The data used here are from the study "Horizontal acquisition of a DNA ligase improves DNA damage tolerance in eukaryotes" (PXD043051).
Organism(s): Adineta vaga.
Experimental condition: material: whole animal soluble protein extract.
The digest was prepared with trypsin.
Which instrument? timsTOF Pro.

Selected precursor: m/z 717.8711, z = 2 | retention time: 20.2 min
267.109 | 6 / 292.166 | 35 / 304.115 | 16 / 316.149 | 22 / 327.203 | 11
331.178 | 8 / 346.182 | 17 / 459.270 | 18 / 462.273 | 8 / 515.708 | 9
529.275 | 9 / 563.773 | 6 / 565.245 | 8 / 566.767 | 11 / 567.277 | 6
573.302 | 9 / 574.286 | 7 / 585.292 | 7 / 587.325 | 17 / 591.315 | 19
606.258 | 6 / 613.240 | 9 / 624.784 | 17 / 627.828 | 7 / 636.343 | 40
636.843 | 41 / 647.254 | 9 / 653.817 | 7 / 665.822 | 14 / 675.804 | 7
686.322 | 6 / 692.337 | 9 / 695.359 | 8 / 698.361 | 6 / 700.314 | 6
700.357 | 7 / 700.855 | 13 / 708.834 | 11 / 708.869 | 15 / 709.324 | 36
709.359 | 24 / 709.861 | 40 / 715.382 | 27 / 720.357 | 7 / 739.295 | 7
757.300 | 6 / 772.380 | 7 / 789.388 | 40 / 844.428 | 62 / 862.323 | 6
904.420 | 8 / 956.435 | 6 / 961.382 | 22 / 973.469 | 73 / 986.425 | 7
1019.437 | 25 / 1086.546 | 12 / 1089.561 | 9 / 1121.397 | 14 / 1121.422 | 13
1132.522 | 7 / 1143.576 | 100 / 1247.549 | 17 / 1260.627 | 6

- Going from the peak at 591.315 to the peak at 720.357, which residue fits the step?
  Peak-to-peak difference 129.042; matches glutamine (Q) with deamidation, residue mass 129.043.

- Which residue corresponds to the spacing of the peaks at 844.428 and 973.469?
  A gap of 129.041 fits glutamate (E), residue mass 129.043.

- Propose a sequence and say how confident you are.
  YKGLEQ(deam)QQLGNR (prob. 99%)

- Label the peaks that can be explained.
  292.166 b_2+ | 331.178 b_3-H2O+ | 346.182 y_3+ | 459.270 y_4+ | 462.273 b_4+ | 563.773 y_10-NH3++ | 573.302 b_5-H2O+ | 574.286 b_5-NH3+ | 587.325 y_5+ | 591.315 b_5+ | 627.828 y_11-NH3++ | 636.343 y_11++ | 636.843 y_11++ 13C | 698.361 y_6-NH3+ | 708.869 precursor-H2O++ | 709.359 precursor-NH3++ | 709.861 precursor-NH3++ 13C | 715.382 y_6+ | 720.357 b_6+ | 844.428 y_7+ | 956.435 y_8-NH3+ | 973.469 y_8+ | 1086.546 y_9+ | 1089.561 b_9+ | 1143.576 y_10+ | 1260.627 b_11+